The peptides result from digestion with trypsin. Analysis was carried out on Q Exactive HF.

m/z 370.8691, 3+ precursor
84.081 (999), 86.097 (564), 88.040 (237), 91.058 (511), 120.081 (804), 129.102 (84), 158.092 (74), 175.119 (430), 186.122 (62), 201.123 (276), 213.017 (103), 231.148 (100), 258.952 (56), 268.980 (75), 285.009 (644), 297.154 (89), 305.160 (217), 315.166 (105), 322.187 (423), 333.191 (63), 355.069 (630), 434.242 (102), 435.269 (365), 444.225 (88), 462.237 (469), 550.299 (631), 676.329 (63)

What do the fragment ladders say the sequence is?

The precursor, m/z 370.8691 with charge state 3+, has neutral mass 1109.585 Da.

Stepping through the y ions from the C-terminus, beginning from water plus a proton (19.018):
y1 175.119: +156.101 = R
y2 322.187: +147.068 = F
y3 435.269: +113.082 = L/I
y4 550.299: +115.030 = D
Step from the last y ion to MH+: 560.29 = unidentified residues

b series | from N-terminus | start H+ (1.007):
b2 186.122: +185.115 = a gap that may be G + K (this step gives no order)
b3 315.166: +129.044 = E
b4 462.237: +147.071 = F
b6 676.329: +214.092 = a gap that may be D + V (this step gives no order)
The last b ion falls 416.25 short of MH+ minus water, which corresponds to unidentified residues

b 462.237 plus y 550.299 differs from the neutral mass plus two protons by 99.06 = V

From these steps alone: <gap 185.115>EFVDLFR. I and L are not distinguished.

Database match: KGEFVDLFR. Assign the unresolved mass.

185.115 = KG (calculated 185.116)
The peptide's calculated mass is 1109.587 Da.

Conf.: almost certain, 99%
Fragment annotation: 84.081 is immonium K-NH3; 120.081 is immonium F; 550.299 is y4; 86.097 is immonium L/I; 462.237 is b4; 175.119 is y1; 322.187 is y2; 435.269 is y3; 88.040 is immonium D; 305.160 is y2-NH3; 315.166 is b3; 434.242 is a4; 297.154 is b3-H2O; 444.225 is b4-H2O; 158.092 is y1-NH3; 676.329 is b6; 186.122 is b2